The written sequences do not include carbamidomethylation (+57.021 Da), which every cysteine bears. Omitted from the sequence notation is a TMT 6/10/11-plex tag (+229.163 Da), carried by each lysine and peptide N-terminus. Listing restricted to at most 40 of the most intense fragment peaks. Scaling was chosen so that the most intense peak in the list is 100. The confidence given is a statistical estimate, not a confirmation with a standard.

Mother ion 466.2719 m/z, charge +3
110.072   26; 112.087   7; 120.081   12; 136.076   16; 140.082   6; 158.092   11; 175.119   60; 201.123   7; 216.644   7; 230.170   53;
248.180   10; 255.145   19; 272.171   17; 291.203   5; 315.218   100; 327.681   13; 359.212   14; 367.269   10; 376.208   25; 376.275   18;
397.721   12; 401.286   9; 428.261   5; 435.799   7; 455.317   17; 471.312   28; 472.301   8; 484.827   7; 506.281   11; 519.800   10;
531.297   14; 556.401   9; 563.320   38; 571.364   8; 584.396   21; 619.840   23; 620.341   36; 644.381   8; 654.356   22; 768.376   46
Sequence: EFFDKPR [99%]
Modified residues: only the fixed ones | Molecular formula: C60[13C]8H103N13[15N]2O16 | Theoretical neutral mass: 1395.7916 Da | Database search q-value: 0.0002 | Neutral mass: 1395.794 Da
Labelled peaks: 175.119 is y1+ | 272.171 is y2+ | 315.218 is y3++ | 519.800 is y6++ | 359.212 is b1+ | 506.281 is b2+ | 768.376 is b4+ | 563.320 is b5++ | 158.092 is y1-NH3+ | 255.145 is y2-NH3+ | 455.317 is int KP | 112.087 is immonium R-NH3 | 120.081 is immonium F | 230.170 is whole tag

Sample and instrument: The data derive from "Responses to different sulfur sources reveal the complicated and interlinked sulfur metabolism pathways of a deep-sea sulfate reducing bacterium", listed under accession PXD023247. Sample: Oceanidesulfovibrio marinus. Recorded for this sample: run type: fraction series; strain: CS1; material: cells. Peptides were generated by digestion with trypsin. The instrument in this experiment was Q Exactive Plus; ions were fragmented by HCD.